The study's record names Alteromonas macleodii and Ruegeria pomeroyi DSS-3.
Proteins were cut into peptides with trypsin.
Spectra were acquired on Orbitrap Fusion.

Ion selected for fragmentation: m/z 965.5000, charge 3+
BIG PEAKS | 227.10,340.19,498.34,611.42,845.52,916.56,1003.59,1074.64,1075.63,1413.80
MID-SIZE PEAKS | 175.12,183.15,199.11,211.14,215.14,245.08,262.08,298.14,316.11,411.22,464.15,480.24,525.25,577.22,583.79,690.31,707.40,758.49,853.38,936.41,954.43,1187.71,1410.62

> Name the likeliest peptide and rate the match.
M[+15.9949]NSDILYTIVDEAPELASASFLPIIR (firm, 99%)

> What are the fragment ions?
y1 = 175.12, int LP-28 = 183.15, int PE-28 = 199.11, int LP = 211.14, int TI = 215.14, int PE = 227.10, int DE = 245.08, b2 = 262.08, int EAP = 298.14, int DEA = 316.11, int PEL = 340.19, int APEL = 411.22, b4 = 464.15, y4 = 498.34, b5 = 577.22, y5 = 611.42, b6 = 690.31, y13^2+ = 707.40, y6 = 758.49, y7 = 845.52, b7 = 853.38, y8 = 916.56, b8-18 = 936.41, b8 = 954.43, y9 = 1003.59, y10 = 1074.64, y11 = 1187.71, b12 = 1410.62, y13 = 1413.80